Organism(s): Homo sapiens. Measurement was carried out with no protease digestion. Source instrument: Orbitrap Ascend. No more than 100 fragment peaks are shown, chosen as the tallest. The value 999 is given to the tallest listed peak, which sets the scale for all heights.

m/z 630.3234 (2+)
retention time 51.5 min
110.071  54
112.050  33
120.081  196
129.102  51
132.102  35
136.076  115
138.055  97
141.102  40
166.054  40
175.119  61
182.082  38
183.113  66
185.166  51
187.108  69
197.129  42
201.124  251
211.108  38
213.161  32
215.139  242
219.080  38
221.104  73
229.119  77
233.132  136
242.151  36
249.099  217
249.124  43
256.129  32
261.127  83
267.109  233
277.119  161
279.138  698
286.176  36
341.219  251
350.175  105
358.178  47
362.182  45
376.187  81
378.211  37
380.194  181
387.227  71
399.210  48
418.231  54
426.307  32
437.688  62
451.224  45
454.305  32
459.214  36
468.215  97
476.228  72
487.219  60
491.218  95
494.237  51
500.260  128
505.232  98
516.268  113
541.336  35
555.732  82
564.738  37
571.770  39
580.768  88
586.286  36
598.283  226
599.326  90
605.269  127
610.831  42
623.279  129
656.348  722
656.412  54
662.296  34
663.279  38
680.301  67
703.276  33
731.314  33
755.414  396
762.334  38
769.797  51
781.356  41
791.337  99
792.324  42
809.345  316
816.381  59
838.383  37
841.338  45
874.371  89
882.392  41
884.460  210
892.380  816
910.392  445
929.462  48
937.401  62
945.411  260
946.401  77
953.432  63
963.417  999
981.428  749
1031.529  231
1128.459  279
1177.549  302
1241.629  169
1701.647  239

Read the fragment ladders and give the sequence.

A precursor at m/z 630.3234 with charge 2+ means a neutral mass of 1258.632 Da.

We read the y series from the C-terminus, starting from water plus a proton (19.018):
y1 175.119: +156.101 = R
y3 399.210: +224.091 = a gap that fits H + S (order open)
y4 500.260: +101.050 = T
y5 599.326: +99.066 = V
y6 656.348: +57.022 = G
y7 755.414: +99.066 = V
y8 884.460: +129.046 = E
y9 1031.529: +147.069 = F
From the end of the y ladder to the whole peptide (MH+): 228.11 = a gap that fits D + L/I, or E + V, or M + P (order open)

Beginning at a proton (1.007), read the b ions from the N-terminus:
b2 229.119: +228.112 = a gap that fits D + L/I, or E + V, or M + P (order open)
b3 376.187: +147.068 = F
b4 505.232: +129.045 = E

Together the steps give <gap 228.112>FEVGVT<gap 224.091>R, with each open stretch written as its mass.

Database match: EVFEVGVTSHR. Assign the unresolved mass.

228.112: EV, 228.111 by calculation
224.091: SH, 224.091 by calculation
The peptide's calculated mass is 1258.631 Da.

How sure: very strong, 99%
Ions assigned: 110.071 imm H; 120.081 imm F; 175.119 y1; 201.124 a2; 211.108 b2-H2O; 229.119 b2; 358.178 b3-H2O; 376.187 b3; 378.211 y7^2+; 399.210 y3; 487.219 b4-H2O; 500.260 y4; 505.232 b4; 516.268 y9^2+; 586.286 b5-H2O; 599.326 y5; 656.348 y6; 755.414 y7; 884.460 y8; 1031.529 y9
Probably co-isolated: EHINEGETAM(+15.99)L [z=2] - 132.102 y1; 267.109 b2; 279.138 y2; 350.175 y3; 380.194 b3; 451.224 y4; 494.237 b4; 623.279 b5; 680.301 b6; 809.345 b7; 910.392 b8; 981.428 b9; 1128.459 b10